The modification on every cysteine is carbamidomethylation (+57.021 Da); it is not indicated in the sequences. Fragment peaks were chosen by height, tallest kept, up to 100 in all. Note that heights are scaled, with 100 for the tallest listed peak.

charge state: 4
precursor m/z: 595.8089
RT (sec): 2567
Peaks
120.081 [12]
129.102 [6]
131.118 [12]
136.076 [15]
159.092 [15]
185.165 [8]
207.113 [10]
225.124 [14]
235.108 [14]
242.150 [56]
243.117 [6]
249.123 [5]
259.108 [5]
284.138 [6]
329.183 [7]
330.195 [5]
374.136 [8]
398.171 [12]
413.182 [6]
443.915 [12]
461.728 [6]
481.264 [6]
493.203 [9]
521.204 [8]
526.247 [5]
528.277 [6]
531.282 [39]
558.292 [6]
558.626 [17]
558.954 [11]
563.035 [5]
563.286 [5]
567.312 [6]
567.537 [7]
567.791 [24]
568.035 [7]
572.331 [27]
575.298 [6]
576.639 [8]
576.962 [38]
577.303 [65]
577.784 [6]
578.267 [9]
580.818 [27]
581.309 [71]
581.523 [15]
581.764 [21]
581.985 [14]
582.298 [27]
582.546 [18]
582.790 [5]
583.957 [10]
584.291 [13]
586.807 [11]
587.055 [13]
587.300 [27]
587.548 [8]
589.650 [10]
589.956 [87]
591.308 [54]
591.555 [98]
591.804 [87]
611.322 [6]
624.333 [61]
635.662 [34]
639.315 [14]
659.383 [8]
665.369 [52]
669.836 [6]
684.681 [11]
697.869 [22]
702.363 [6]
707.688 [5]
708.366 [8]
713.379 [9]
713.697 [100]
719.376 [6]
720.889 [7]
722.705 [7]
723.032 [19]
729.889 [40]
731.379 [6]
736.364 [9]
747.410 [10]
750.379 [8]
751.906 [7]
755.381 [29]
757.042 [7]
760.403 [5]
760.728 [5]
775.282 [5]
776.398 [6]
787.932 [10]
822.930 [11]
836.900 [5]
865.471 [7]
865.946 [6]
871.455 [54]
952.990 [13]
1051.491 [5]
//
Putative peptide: LQSFYPWEWGEKGISTARPK
ID confidence: 0.90
Mods: none
Theoretical neutral mass: 2379.2012 Da
Precursor mass error: +2.2 ppm
Interpreted peaks: y6 = 659.383, y6^2+ = 330.195, y11^2+ = 572.331, y12^2+ = 665.369, y12^3+ = 443.915, y13^2+ = 729.889, y14^2+ = 822.930, y15^2+ = 871.455, y15^3+ = 581.309, y16^2+ = 952.990, y16^3+ = 635.662, y17^3+ = 684.681, y18^3+ = 713.697, y19^4+ = 567.537, b2 = 242.150, b3 = 329.183, b5 = 639.315, b6 = 736.364, b8 = 1051.491, y1-H2O = 129.102, y13-H2O^2+ = 720.889, b2-NH3 = 225.124, a5 = 611.322, precursor-H2O^4+ = 591.308, precursor-NH3^4+ = 591.555, internal-SF-CO = 207.113, internal-SF = 235.108, internal-PW = 284.138, internal-SFY = 398.171, internal-PWE = 413.182, F immonium = 120.081, Y immonium = 136.076, W immonium = 159.092, precursor-NH3^4+ M+1 = 591.804

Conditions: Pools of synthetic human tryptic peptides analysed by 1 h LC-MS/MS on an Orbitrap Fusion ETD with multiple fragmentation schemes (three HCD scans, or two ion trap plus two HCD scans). Experimental condition: run type: standard. The data were collected using HCD fragmentation. The peptides are synthetic standards.